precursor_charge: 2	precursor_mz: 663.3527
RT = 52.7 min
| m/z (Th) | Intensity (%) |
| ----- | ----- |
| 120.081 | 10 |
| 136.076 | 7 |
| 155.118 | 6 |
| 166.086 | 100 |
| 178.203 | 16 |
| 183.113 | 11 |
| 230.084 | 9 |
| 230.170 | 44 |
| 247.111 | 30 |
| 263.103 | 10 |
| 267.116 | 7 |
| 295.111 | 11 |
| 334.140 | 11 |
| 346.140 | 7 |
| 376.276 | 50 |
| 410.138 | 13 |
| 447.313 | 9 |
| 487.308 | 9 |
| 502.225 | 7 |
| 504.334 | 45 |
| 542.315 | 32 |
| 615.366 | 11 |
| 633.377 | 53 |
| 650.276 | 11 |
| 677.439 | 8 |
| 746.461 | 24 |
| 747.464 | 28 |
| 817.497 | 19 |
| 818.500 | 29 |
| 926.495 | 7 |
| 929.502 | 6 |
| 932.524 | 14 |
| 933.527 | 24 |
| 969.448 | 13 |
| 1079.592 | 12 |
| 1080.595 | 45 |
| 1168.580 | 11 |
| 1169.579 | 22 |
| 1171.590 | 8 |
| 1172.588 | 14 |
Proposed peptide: VM(+15.99)FDALEQK(+229.16)
Confidence in the match: 99%
Other possibilities: -
Modified residues: oxidation on M2 and a TMT 6/10/11-plex tag on K9 | Error: +0.7 ppm | Cleavages seen: 7 of 8 | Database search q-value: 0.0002 | Residues whose order the peaks leave open: V1-M2
Annotation: 633.377 -> y3+ | 376.276 -> y1+ | 504.334 -> y2+ | 230.170 -> whole tag | 247.111 -> b2+ | 746.461 -> y4+ | 817.497 -> y5+ | 932.524 -> y6+ | 410.138 -> internal-M(+15.99)FD | 1079.592 -> y7+ | 615.366 -> y3-H2O+ | 334.140 -> internal-FDA | 183.113 -> b2-CH4SO+ | 120.081 -> immonium F | 487.308 -> y2-NH3+

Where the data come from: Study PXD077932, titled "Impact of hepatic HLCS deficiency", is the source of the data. This sample is of Mus musculus origin. The sample: run type: fraction series; material: liver; genotype: Hlcs floxed; time: 24 h fasted; tmt mix: eGFP-injected control and iCre-injected Hlcs liver knockout; fraction: 19. Digestion enzyme: trypsin. MS/MS on Orbitrap Fusion Lumos, fragmentation by HCD.